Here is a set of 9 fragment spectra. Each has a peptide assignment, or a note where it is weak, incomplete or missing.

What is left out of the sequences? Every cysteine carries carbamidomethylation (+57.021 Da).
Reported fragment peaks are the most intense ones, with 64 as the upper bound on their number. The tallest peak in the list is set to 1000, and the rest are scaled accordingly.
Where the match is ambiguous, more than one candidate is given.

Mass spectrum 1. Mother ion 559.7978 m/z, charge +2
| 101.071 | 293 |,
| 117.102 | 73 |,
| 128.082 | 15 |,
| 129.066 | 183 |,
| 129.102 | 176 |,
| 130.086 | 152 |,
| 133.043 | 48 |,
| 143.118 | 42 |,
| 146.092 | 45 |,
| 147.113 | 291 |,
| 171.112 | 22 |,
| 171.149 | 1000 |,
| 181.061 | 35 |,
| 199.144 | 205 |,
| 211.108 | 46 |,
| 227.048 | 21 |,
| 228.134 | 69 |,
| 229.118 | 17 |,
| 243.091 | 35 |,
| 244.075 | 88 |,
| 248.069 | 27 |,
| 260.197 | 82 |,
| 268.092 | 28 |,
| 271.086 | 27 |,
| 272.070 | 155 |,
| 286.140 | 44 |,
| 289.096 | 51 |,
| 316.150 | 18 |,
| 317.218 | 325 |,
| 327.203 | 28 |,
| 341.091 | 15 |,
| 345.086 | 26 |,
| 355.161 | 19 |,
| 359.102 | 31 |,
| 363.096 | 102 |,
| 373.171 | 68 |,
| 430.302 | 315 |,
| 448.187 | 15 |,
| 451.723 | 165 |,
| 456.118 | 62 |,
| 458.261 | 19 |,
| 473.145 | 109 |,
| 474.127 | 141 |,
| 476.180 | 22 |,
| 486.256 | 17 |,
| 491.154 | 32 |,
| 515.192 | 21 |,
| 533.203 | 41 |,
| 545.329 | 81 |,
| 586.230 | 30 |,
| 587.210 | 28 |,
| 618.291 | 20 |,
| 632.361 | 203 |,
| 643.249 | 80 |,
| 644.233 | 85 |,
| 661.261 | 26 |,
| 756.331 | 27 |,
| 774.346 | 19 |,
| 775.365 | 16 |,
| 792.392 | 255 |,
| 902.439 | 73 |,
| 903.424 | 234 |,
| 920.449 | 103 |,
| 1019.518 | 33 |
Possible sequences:
* VVQCSDLGLK - firm
Fragment assignments: y1 = 147.113; y2 = 260.197; y3 = 317.218; y4 = 430.302; y5 = 545.329; y6 = 632.361; y7 = 792.392; y8 = 920.449; y9 = 1019.518; b2 = 199.144; b3 = 327.203; y1-18 = 129.102; y1-17 = 130.086; y7-17 = 775.365; y8-18 = 902.439; y8-17 = 903.424; y8-18^2+ = 451.723; a2 = 171.149; internal-LG-28 = 143.118; internal-LG = 171.112; internal-VQ = 228.134; internal-DL = 229.118; internal-CS = 248.069; internal-DLG = 286.140; internal-QC = 289.096; internal-SDL = 316.150; internal-CSD-18 = 345.086; internal-CSD = 363.096; internal-SDLG = 373.171; internal-CSDL = 476.180; internal-QCSD = 491.154; Imm-Q = 101.071; Imm-C(cam) = 133.043

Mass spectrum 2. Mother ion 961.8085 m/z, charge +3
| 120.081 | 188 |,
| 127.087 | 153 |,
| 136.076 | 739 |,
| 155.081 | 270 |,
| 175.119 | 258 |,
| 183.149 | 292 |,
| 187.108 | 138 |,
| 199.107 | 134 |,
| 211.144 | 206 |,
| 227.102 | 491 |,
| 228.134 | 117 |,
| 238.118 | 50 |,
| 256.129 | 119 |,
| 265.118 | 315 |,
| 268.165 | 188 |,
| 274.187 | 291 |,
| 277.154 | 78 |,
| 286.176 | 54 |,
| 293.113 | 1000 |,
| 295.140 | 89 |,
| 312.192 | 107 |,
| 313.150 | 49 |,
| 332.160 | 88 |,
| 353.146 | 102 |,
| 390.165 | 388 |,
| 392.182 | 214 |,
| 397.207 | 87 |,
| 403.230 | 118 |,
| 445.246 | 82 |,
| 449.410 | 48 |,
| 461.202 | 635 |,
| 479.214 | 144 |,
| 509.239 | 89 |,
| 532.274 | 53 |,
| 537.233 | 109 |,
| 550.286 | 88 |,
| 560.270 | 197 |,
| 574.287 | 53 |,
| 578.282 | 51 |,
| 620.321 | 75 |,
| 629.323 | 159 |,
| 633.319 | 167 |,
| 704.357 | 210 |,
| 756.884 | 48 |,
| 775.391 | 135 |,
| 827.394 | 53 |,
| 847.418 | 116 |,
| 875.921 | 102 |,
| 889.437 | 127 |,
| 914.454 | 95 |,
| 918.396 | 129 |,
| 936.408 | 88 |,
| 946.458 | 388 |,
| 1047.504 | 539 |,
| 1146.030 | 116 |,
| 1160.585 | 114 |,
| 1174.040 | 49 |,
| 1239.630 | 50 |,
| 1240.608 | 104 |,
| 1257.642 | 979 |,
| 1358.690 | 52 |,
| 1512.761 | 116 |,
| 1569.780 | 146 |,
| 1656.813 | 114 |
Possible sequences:
* YEVSVIPEYFSGPGTPLTGNAATEEVR - firm
Fragment assignments: y1 = 175.119; y2 = 274.187; y3 = 403.230; y4 = 532.274; y5 = 633.319; y6 = 704.357; y7 = 775.391; y8 = 889.437; y9 = 946.458; y10 = 1047.504; y11 = 1160.585; y12 = 1257.642; y12^2+ = 629.323; y13 = 1358.690; y15 = 1512.761; y15^2+ = 756.884; y16 = 1569.780; y17 = 1656.813; b2 = 293.113; b3 = 392.182; b4 = 479.214; b5 = 578.282; y12-18 = 1239.630; y12-17 = 1240.608; y12-18^2+ = 620.321; b4-18 = 461.202; b5-18 = 560.270; a2 = 265.118; a5 = 550.286; internal-GP-28 = 127.087; internal-GP = 155.081; internal-IP-28 = 183.149; internal-VS = 187.108; internal-TP = 199.107; internal-IP = 211.144; internal-PE = 227.102; internal-PGT-18 = 238.118; internal-PGT = 256.129; internal-VSV-18 = 268.165; internal-VSV = 286.176; internal-TPL = 312.192; internal-GPGT = 313.150; internal-PEY = 390.165; internal-PEYF = 537.233; Imm-F = 120.081; Imm-Y = 136.076

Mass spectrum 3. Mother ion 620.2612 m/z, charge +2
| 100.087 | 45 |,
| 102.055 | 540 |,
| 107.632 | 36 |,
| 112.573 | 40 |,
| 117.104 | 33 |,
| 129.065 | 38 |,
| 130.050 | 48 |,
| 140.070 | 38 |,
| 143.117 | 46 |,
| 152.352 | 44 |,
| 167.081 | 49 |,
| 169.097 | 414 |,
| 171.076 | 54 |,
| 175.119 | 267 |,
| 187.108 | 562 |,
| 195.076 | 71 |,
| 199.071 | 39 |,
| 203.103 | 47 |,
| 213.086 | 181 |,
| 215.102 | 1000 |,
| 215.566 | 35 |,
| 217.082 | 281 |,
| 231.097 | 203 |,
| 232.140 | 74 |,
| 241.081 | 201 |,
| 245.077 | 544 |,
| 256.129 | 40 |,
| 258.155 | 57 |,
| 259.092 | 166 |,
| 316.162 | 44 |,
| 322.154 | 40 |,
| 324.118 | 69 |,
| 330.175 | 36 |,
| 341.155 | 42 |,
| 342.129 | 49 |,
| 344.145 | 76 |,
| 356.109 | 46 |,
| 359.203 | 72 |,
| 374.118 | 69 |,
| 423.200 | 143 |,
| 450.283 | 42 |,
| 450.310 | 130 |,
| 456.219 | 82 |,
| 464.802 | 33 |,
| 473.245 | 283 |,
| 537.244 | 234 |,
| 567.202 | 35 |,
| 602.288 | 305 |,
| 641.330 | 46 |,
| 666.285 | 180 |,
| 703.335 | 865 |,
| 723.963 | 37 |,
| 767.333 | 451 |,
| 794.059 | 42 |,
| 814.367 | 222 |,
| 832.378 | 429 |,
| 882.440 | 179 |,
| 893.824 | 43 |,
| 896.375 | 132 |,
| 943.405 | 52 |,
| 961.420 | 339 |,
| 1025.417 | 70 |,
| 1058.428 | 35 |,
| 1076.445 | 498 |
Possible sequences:
* VDEETENTM(+15.99)R - firm
Fragment assignments: y1 = 175.119; y2 = 322.154; y3 = 423.200; y4 = 537.244; y5 = 666.285; y6 = 767.333; y7 = 896.375; y8 = 1025.417; b2 = 215.102; b3 = 344.145; y2-64 = 258.155; y3-64 = 359.203; y4-64 = 473.245; y5-64 = 602.288; y6-64 = 703.335; y7-64 = 832.378; y8-64 = 961.420; y9-64 = 1076.445; a2 = 187.108; internal-DEE-18 = 356.109; internal-DEE = 374.118; Imm-E = 102.055

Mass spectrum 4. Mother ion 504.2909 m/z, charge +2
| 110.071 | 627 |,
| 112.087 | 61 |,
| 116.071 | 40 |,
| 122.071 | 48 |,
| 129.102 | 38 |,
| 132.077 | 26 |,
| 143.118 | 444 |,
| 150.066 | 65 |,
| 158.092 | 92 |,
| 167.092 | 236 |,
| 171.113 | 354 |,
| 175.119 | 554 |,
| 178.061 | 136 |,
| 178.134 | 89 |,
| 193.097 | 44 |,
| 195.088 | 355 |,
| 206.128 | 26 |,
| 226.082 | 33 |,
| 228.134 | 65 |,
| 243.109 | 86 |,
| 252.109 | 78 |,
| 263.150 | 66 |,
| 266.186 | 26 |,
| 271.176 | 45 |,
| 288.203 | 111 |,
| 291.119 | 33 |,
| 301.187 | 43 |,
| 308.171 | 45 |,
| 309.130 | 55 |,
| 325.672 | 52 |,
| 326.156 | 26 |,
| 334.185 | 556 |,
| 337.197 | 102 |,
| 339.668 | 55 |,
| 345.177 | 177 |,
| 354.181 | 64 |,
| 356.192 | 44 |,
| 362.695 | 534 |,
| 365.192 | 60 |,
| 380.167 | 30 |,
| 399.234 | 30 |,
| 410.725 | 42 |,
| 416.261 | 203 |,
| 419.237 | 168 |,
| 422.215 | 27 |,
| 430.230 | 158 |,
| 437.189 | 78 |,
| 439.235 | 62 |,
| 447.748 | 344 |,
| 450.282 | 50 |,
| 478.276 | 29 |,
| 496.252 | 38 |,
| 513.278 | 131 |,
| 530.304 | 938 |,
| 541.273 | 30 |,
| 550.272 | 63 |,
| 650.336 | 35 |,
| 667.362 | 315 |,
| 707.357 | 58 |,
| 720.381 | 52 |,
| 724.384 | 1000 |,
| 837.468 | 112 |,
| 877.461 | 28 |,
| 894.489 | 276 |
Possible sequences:
* LGLGHNQIR - firm
Fragment assignments: y1 = 175.119; y2 = 288.203; y3 = 416.261; y4 = 530.304; y5 = 667.362; y5^2+ = 334.185; y6 = 724.384; y6^2+ = 362.695; y7 = 837.468; y7^2+ = 419.237; y8 = 894.489; y8^2+ = 447.748; b2 = 171.113; b5 = 478.276; b7 = 720.381; y1-17 = 158.092; y2-17 = 271.176; y3-17 = 399.234; y4-17 = 513.278; y5-17 = 650.336; y5-17^2+ = 325.672; y6-17 = 707.357; y6-17^2+ = 354.181; y7-17^2+ = 410.725; y8-17 = 877.461; y8-17^2+ = 439.235; b3-18 = 266.186; a2 = 143.118; a5 = 450.282; internal-GH-28 = 167.092; internal-GH = 195.088; internal-GLG = 228.134; internal-NQ = 243.109; internal-HN = 252.109; internal-LGH = 308.171; internal-GHN = 309.130; internal-NQI = 356.192; internal-GLGH = 365.192; internal-HNQ = 380.167; internal-LGHN = 422.215; internal-GHNQ = 437.189; Imm-H = 110.071; Imm-R-17 = 112.087

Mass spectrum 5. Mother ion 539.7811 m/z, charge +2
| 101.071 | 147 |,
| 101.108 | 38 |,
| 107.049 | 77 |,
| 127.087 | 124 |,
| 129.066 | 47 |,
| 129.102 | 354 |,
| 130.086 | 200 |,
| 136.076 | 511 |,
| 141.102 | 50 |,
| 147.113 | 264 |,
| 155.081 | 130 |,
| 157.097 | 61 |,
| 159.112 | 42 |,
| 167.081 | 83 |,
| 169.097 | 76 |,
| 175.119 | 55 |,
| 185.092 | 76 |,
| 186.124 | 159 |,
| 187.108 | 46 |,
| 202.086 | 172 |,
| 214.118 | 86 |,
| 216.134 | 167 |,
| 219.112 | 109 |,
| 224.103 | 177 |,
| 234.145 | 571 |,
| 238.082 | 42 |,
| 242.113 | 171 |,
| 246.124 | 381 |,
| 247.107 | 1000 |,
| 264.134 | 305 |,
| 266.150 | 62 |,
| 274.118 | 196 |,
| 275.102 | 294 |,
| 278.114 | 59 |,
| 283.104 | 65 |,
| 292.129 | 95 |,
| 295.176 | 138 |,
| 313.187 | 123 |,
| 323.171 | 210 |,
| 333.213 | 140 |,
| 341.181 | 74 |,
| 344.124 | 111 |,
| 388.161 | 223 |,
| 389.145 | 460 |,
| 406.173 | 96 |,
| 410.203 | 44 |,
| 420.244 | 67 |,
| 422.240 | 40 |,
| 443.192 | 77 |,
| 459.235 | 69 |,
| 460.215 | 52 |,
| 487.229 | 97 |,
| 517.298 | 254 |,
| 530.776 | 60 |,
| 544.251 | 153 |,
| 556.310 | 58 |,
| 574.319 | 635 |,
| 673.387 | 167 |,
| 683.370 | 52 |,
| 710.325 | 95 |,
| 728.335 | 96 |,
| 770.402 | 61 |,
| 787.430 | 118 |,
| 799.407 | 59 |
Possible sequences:
* QYNVGPSVSK - firm
Fragment assignments: y1 = 147.113; y2 = 234.145; y3 = 333.213; y4 = 420.244; y5 = 517.298; y6 = 574.319; y7 = 673.387; y8 = 787.430; b2 = 292.129; b3 = 406.173; y1-18 = 129.102; y1-17 = 130.086; y2-18 = 216.134; y6-18 = 556.310; y8-17 = 770.402; b2-18 = 274.118; b2-17 = 275.102; b3-18 = 388.161; b3-17 = 389.145; b4-18 = 487.229; b5-18 = 544.251; b7-18 = 728.335; a1 = 101.071; a2 = 264.134; precursor-18^2+ = 530.776; internal-GP-28 = 127.087; internal-GP = 155.081; internal-VG = 157.097; internal-SV-28 = 159.112; internal-PS-18 = 167.081; internal-SV-18 = 169.097; internal-PS = 185.092; internal-NV-28 = 186.124; internal-SV = 187.108; internal-NV = 214.118; internal-GPS-18 = 224.103; internal-GPS = 242.113; internal-YN = 278.114; internal-VGPS = 341.181; Imm-K = 101.108; Imm-Y = 136.076

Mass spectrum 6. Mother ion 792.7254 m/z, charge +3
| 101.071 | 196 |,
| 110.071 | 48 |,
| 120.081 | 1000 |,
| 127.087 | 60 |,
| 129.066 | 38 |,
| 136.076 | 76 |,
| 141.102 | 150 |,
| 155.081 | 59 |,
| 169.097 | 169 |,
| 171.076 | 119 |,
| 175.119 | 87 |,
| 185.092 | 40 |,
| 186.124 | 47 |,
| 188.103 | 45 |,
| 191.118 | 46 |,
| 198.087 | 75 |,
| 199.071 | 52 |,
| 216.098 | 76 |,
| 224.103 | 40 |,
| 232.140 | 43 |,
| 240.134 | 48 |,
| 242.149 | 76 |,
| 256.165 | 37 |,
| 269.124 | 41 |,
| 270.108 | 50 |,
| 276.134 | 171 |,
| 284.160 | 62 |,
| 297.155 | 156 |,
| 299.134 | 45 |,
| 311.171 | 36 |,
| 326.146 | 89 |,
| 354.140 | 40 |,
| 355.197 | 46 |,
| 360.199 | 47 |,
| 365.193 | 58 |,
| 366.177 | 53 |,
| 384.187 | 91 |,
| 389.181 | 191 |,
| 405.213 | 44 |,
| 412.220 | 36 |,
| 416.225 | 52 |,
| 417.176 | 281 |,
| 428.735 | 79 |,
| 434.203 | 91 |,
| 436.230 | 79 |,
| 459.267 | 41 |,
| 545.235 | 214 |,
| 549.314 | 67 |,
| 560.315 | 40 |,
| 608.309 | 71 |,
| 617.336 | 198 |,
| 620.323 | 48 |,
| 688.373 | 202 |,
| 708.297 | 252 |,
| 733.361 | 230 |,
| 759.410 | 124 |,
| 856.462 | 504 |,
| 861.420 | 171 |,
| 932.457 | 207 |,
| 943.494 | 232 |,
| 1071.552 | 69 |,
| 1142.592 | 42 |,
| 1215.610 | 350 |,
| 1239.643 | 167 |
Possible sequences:
* (-17.03)-QSAFQYLQSTPAQSPAAGTVQGR - firm
Fragment assignments: y1 = 175.119; y2 = 232.140; y3 = 360.199; y4 = 459.267; y5 = 560.315; y6 = 617.336; y7 = 688.373; y8 = 759.410; y9 = 856.462; y9^2+ = 428.735; y10 = 943.494; y11 = 1071.552; y12 = 1142.592; y13 = 1239.643; y13^2+ = 620.323; b2 = 199.071; b3 = 270.108; b4 = 417.176; b5 = 545.235; b6 = 708.297; a2 = 171.076; a4 = 389.181; internal-AG = 129.066; internal-PA-28 = 141.102; internal-PA = 169.097; internal-SP = 185.092; internal-QS-28 = 188.103; internal-QS-18 = 198.087; internal-QS = 216.098; internal-PAA = 240.134; internal-LQ = 242.149; internal-FQ = 276.134; internal-PAQ = 297.155; internal-PAQS = 384.187; internal-QYL = 405.213; internal-SAFQ = 434.203; Imm-Q = 101.071; Imm-F = 120.081; Imm-Y = 136.076

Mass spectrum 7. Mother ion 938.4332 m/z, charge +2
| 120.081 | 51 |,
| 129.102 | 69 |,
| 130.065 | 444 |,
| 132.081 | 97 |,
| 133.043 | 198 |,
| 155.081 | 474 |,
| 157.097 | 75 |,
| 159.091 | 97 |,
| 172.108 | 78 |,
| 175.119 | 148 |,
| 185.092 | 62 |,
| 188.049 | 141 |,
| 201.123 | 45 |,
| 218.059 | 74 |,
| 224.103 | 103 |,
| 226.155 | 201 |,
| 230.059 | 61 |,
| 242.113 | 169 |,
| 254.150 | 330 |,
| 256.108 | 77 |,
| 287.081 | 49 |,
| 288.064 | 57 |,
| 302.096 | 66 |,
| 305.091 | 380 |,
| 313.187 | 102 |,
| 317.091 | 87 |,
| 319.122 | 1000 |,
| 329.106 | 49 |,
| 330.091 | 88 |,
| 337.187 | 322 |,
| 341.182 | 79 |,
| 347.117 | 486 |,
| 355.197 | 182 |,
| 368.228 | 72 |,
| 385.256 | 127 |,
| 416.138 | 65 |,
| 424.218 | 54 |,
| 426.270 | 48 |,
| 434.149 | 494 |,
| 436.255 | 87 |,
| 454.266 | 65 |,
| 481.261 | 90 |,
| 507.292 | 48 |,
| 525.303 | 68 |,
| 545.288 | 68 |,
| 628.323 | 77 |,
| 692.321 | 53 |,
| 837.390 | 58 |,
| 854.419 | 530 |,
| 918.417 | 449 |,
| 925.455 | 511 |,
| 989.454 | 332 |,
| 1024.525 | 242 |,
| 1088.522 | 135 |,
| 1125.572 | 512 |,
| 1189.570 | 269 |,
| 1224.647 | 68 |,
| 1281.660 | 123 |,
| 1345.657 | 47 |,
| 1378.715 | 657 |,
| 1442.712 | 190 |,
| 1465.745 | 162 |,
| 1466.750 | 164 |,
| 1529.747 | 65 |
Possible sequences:
* CWSPGVTVAPEM(+15.99)CPIR - firm
Fragment assignments: y1 = 175.119; y3 = 385.256; y4 = 545.288; y5 = 692.321; y7 = 918.417; y8 = 989.454; y9 = 1088.522; y10 = 1189.570; y12 = 1345.657; y13 = 1442.712; y14 = 1529.747; b2 = 347.117; b3 = 434.149; y3-17 = 368.228; y5-64 = 628.323; y7-64 = 854.419; y8-64 = 925.455; y9-64 = 1024.525; y10-64 = 1125.572; y11-64 = 1224.647; y12-64 = 1281.660; y13-64 = 1378.715; y14-64 = 1465.745; b2-18 = 329.106; b3-18 = 416.138; a1 = 133.043; a2 = 319.122; internal-SPG-18 = 224.103; internal-SPG = 242.113; internal-PGV = 254.150; internal-SPGV = 341.182; internal-PGVT = 355.197; internal-PGVTV = 454.266; internal-PGVTVA = 525.303; Imm-W = 159.091; y14-64 iso1 = 1466.750

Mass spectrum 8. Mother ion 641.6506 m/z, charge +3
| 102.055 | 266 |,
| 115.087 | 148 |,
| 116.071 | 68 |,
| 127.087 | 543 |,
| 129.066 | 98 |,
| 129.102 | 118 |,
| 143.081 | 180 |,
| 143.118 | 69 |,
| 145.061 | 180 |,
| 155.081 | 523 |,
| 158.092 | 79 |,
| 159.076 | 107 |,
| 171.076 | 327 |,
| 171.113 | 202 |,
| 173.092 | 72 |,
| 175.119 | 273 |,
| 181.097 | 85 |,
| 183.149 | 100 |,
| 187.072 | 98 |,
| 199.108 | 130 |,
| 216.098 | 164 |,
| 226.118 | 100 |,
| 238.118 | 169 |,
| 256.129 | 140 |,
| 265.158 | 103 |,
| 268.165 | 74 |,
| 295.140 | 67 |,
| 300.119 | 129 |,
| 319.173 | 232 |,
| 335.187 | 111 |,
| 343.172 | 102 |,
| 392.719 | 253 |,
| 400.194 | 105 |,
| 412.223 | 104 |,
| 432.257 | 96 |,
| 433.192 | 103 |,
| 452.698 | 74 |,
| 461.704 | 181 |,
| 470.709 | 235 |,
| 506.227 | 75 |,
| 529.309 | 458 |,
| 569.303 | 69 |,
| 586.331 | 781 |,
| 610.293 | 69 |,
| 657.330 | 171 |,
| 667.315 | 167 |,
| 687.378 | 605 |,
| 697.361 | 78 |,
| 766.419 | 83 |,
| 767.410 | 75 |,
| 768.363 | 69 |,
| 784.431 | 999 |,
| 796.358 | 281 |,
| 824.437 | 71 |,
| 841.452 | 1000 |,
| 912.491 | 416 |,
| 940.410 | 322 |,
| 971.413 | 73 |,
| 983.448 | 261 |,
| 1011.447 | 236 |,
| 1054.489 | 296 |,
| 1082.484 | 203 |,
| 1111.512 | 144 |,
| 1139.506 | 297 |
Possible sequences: not identified

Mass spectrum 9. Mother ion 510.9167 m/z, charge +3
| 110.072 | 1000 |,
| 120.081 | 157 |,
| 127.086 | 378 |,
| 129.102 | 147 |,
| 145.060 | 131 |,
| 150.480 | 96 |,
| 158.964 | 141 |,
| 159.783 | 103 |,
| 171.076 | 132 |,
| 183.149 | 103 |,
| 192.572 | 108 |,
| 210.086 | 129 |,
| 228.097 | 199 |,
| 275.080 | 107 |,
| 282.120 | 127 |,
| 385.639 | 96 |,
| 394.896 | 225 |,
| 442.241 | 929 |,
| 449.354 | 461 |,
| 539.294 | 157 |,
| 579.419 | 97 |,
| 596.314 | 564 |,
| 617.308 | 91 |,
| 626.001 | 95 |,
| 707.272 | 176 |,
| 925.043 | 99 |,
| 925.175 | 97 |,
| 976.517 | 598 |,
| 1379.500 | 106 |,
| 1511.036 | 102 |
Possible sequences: no peptide assigned

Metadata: The sample comes from Homo sapiens. The proteins had been digested by trypsin. Spectrometer: Q Exactive.